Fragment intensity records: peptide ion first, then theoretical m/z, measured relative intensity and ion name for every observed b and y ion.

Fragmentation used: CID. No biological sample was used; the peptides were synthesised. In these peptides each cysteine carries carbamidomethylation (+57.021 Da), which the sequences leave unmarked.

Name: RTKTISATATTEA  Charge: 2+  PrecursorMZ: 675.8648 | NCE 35
mass=631.341, height=100 [b12++]
mass=930.537, height=39 [b9+]
mass=600.383, height=34 [b5+]
mass=758.452, height=23 [b7+]
mass=1031.584, height=20 [b10+]
mass=566.820, height=17 [b11++]
mass=859.500, height=14 [b8+]
mass=516.296, height=13 [b10++]
mass=597.814, height=12 [y12++]
mass=421.193, height=11 [y4+]
mass=547.290, height=9 [y11++]
mass=492.230, height=6 [y5+]
mass=687.415, height=6 [b6+]
mass=1132.632, height=6 [b11+]
mass=465.772, height=5 [b9++]
mass=593.278, height=5 [y6+]
mass=320.145, height=4 [y3+]
mass=386.251, height=4 [b3+]
mass=487.299, height=4 [b4+]
mass=664.315, height=4 [y7+]
mass=219.098, height=3 [y2+]
mass=258.156, height=3 [b2+]
mass=430.253, height=2 [b8++]
mass=751.347, height=2 [y8+]
mass=864.431, height=1 [y9+]

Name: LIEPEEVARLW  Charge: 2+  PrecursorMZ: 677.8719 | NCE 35
mass=999.526, height=100 [y8+]
mass=500.267, height=46 [y8++]
mass=545.319, height=28 [y4+]
mass=1128.568, height=24 [y9+]
mass=356.218, height=22 [b3+]
mass=564.788, height=22 [y9++]
mass=227.175, height=17 [b2+]
mass=474.282, height=17 [y3+]
mass=575.827, height=13 [b10++]
mass=644.388, height=11 [y5+]
mass=1037.563, height=11 [b9+]
mass=519.285, height=10 [b9++]
mass=1150.647, height=10 [b10+]
mass=318.181, height=9 [y2+]
mass=773.430, height=8 [y6+]
mass=810.424, height=7 [b7+]
mass=881.461, height=5 [b8+]
mass=205.097, height=4 [y1+]
mass=711.356, height=4 [b6+]
mass=902.473, height=3 [y7+]
mass=582.313, height=2 [b5+]
mass=621.330, height=2 [y10++]

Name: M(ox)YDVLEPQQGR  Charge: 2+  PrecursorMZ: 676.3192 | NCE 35
mass=585.310, height=100 [y5+]
mass=767.328, height=54 [b6+]
mass=714.353, height=47 [y6+]
mass=827.437, height=42 [y7+]
mass=638.285, height=25 [b5+]
mass=525.201, height=22 [b4+]
mass=426.133, height=12 [b3+]
mass=1041.532, height=11 [y9+]
mass=926.505, height=10 [y8+]
mass=311.106, height=8 [b2+]
mass=1120.498, height=4 [b9+]
mass=360.199, height=3 [y3+]
mass=232.140, height=2 [y2+]
mass=488.258, height=2 [y4+]
mass=602.801, height=2 [y10++]
mass=992.439, height=2 [b8+]
mass=1177.519, height=2 [b10+]
mass=1204.596, height=1 [y10+]

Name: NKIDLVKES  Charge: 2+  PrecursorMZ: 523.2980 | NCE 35
mass=803.451, height=100 [y7+]
mass=690.367, height=89 [y6+]
mass=471.256, height=76 [b4+]
mass=470.777, height=72 [b8++]
mass=683.409, height=71 [b6+]
mass=462.256, height=63 [y4+]
mass=356.229, height=46 [b3+]
mass=811.504, height=41 [b7+]
mass=363.187, height=40 [y3+]
mass=575.340, height=31 [y5+]
mass=243.145, height=29 [b2+]
mass=466.277, height=29 [y8++]
mass=584.340, height=17 [b5+]
mass=235.092, height=7 [y2+]
mass=406.255, height=6 [b7++]
mass=342.208, height=4 [b6++]
mass=345.687, height=4 [y6++]
mass=940.546, height=2 [b8+]
mass=402.229, height=1 [y7++]

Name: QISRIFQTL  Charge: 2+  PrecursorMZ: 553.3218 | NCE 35
mass=487.775, height=100 [b8++]
mass=233.150, height=22 [y2+]
mass=873.494, height=20 [b7+]
mass=745.436, height=15 [b6+]
mass=508.277, height=12 [y4+]
mass=864.494, height=12 [y7+]
mass=974.542, height=12 [b8+]
mass=361.208, height=10 [y3+]
mass=437.251, height=10 [b7++]
mass=598.367, height=8 [b5+]
mass=242.150, height=2 [b2+]
mass=243.145, height=2 [b4++]
mass=485.283, height=2 [b4+]

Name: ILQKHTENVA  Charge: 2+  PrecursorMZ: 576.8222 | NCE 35
mass=532.298, height=100 [b9++]
mass=533.257, height=24 [y5+]
mass=483.329, height=20 [b4+]
mass=520.280, height=12 [y9++]
mass=463.738, height=11 [y8++]
mass=798.410, height=8 [y7+]
mass=850.478, height=8 [b7+]
mass=926.469, height=8 [y8+]
mass=227.175, height=6 [b2+]
mass=670.315, height=5 [y6+]
mass=721.436, height=5 [b6+]
mass=355.234, height=4 [b3+]
mass=425.743, height=3 [b7++]
mass=303.166, height=2 [y3+]
mass=964.521, height=2 [b8+]
mass=432.209, height=1 [y4+]

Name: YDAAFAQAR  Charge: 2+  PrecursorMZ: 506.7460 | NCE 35
mass=592.320, height=100 [y5+]
mass=445.252, height=70 [y4+]
mass=734.394, height=66 [y7+]
mass=279.098, height=40 [b2+]
mass=421.172, height=38 [b4+]
mass=663.357, height=37 [y6+]
mass=350.135, height=33 [b3+]
mass=568.240, height=33 [b5+]
mass=374.215, height=19 [y3+]
mass=639.277, height=10 [b6+]
mass=246.156, height=9 [y2+]
mass=767.336, height=7 [b7+]
mass=838.373, height=5 [b8+]
mass=849.421, height=5 [y8+]
mass=367.701, height=3 [y7++]
mass=175.119, height=2 [y1+]
mass=296.664, height=2 [y5++]

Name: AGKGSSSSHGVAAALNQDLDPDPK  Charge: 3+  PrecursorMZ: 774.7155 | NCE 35
mass=933.951, height=100 [b20++]
mass=1039.990, height=90 [b22++]
mass=762.389, height=37 [y15++]
mass=1041.485, height=35 [y9+]
mass=641.331, height=34 [b15++]
mass=456.245, height=24 [y4+]
mass=876.437, height=21 [b19++]
mass=584.789, height=20 [b14++]
mass=244.166, height=15 [y2+]
mass=698.352, height=15 [b16++]
mass=1033.493, height=14 [y21++]
mass=684.356, height=13 [y6+]
mass=799.383, height=13 [y7+]
mass=549.270, height=12 [b13++]
mass=513.752, height=11 [b12++]
mass=571.272, height=10 [y5+]
mass=733.878, height=9 [y14++]
mass=1154.569, height=8 [y10+]
mass=819.895, height=7 [b18++]
mass=927.442, height=7 [y8+]
mass=662.310, height=6 [b8+]
mass=917.950, height=6 [y18++]
mass=955.459, height=6 [b11+]
mass=961.466, height=6 [y19++]
mass=982.477, height=6 [b21++]
mass=1004.982, height=6 [y20++]
mass=478.233, height=5 [b11++]
mass=613.307, height=5 [y11++]
mass=1088.517, height=5 [b23++]
mass=428.699, height=4 [b10++]
mass=464.225, height=4 [y8++]
mass=575.278, height=4 [b7+]
mass=1097.533, height=4 [b13+]
mass=1225.606, height=4 [y11+]
mass=400.195, height=3 [y7++]
mass=401.214, height=3 [b5+]
mass=521.246, height=3 [y9++]
mass=577.788, height=3 [y10++]
mass=648.825, height=3 [y12++]
mass=1026.496, height=3 [b12+]
mass=1168.571, height=3 [b14+]
mass=1281.655, height=3 [b15+]
mass=1296.643, height=3 [y12+]
mass=1367.680, height=3 [y13+]
mass=314.182, height=2 [b4+]
mass=359.193, height=2 [y3+]
mass=830.918, height=2 [y16++]
mass=856.391, height=2 [b10+]
mass=874.434, height=2 [y17++]
mass=1126.051, height=1 [y23++]

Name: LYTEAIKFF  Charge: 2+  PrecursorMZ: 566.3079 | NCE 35
mass=855.461, height=100 [y7+]
mass=441.250, height=52 [y3+]
mass=691.366, height=48 [b6+]
mass=313.155, height=43 [y2+]
mass=966.529, height=40 [b8+]
mass=277.155, height=33 [b2+]
mass=625.371, height=31 [y5+]
mass=819.461, height=26 [b7+]
mass=754.413, height=23 [y6+]
mass=554.334, height=22 [y4+]
mass=428.234, height=16 [y7++]
mass=378.202, height=13 [b3+]
mass=578.282, height=11 [b5+]
mass=483.768, height=7 [b8++]
mass=166.086, height=6 [y1+]
mass=507.245, height=6 [b4+]
mass=410.234, height=4 [b7++]
mass=509.766, height=4 [y8++]
mass=1018.524, height=3 [y8+]